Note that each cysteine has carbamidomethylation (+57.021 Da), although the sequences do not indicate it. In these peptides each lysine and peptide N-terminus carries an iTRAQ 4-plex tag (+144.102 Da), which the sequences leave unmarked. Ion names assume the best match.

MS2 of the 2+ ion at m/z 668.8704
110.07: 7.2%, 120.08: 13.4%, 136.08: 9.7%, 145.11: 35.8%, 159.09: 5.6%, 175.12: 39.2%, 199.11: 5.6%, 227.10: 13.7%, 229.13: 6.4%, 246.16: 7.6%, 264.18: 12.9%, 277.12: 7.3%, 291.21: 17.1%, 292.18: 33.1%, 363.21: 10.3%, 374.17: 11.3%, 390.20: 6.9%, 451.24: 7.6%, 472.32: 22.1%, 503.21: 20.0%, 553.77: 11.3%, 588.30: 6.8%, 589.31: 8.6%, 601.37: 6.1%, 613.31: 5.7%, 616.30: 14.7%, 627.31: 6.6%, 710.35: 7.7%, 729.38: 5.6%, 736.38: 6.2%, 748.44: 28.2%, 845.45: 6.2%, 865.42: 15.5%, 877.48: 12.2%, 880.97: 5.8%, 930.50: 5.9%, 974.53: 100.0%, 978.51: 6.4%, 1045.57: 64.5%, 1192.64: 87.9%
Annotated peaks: 175.12 = y1, 246.16 = y2, 472.32 = y4, 601.37 = y5, 748.44 = y6, 877.48 = y7, 974.53 = y8, 1045.57 = y9, 292.18 = b1, 363.21 = b2, 589.31 = b4, 736.38 = b5, 865.42 = b6, 978.51 = b7, 229.13 = y2-NH3, 264.18 = a1, 199.11 = int. PE-CO, 227.10 = int. PE, 277.12 = int. EF, 374.17 = int. PEF, 390.20 = int. FEL, 503.21 = int. PEFE, 616.30 = int. PEFEL, 729.38 = int. PEFELL, 120.08 = imm(F), 145.11 = whole tag
Call: FAPEFELLAR - 99%
Mods: only the fixed ones | Molecular formula: C61[13C]3H97N14[15N]O16 | Calculated mass: 1335.7309 Da | Precursor mass error: -3.5 ppm | Explained intensity: 73% | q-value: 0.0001 | Protein: DnaJ homolog subfamily C member 10 (Dnajc10, Q9DC23) | Species: Mus musculus

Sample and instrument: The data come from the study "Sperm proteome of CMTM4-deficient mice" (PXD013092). Material from Mus musculus was analysed. Digestion was done with trypsin. Source instrument: Q Exactive.